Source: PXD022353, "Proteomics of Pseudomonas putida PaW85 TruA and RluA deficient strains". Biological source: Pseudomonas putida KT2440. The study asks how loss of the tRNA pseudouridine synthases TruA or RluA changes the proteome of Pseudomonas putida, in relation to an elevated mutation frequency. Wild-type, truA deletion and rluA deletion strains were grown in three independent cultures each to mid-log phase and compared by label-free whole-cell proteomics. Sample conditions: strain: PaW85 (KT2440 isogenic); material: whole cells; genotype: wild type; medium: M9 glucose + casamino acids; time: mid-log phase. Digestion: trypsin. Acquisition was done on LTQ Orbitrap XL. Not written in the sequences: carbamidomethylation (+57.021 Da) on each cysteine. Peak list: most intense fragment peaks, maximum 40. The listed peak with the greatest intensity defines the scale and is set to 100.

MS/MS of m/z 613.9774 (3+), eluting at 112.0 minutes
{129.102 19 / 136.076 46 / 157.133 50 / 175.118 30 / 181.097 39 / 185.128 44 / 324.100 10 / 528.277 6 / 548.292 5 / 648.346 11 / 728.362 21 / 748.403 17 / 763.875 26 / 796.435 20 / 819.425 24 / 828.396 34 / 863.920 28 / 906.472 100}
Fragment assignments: y6 at 796.435, y10(2+) at 648.346, y11(2+) at 728.362, y12(2+) at 763.875, y13(2+) at 828.396, y14(2+) at 863.920, b2 at 185.128, y1-H2O at 129.102, a2 at 157.133
Ranking: {"LAEACAEWLHEQVRK": 0.90}
Modifications: only the fixed ones | Chemical formula: C80H126N24O24S | Theoretical neutral mass: 1838.9098 Da | Mass error: +0.3 ppm | Share of listed intensity explained: 48% | Bond coverage: 6 of 14 | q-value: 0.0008 | Protein's organism: Pseudomonas putida | Order not shown by the fragments: A6-L9, H10-K15